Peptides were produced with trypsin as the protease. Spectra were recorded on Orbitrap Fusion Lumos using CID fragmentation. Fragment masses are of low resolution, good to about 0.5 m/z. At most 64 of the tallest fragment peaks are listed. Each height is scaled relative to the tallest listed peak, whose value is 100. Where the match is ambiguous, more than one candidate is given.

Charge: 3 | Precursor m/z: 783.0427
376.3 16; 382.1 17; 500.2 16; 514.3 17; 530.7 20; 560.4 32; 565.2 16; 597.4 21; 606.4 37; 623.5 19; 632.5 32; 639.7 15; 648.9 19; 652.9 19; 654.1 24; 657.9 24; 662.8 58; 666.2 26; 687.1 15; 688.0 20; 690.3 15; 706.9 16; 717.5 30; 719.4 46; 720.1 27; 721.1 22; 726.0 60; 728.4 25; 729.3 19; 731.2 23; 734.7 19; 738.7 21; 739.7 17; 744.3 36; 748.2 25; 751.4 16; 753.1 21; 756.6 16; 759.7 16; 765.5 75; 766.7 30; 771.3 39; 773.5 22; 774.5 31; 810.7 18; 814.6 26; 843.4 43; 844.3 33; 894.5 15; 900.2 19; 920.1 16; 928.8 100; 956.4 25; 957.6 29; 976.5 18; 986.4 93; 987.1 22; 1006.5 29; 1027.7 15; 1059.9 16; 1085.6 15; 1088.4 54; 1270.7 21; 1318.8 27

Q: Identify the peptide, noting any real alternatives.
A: ATGFDGGNK[TMT6plex]ADQLDYENFR (prob. 0.99)

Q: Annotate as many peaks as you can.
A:
* 565.2 = y4
* 606.4 = b7
* 623.5 = b11-H2O 2+
* 632.5 = b11 2+
* 657.9 = y15 3+
* 706.9 = y16 3+
* 726.0 = y17 3+
* 728.4 = y5
* 753.1 = b13 2+
* 759.7 = y18 3+
* 810.7 = b14 2+
* 814.6 = y11 2+
* 843.4 = y6
* 900.2 = y13 2+
* 928.8 = y14 2+
* 956.4 = y7
* 986.4 = y15 2+
* 1059.9 = y16 2+
* 1088.4 = y17 2+
* 1270.7 = y10

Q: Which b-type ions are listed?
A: b7, b11, b13 and b14.

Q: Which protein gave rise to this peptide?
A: THO complex subunit 2 (THOC2, Q8NI27), residues 1076 to 1094.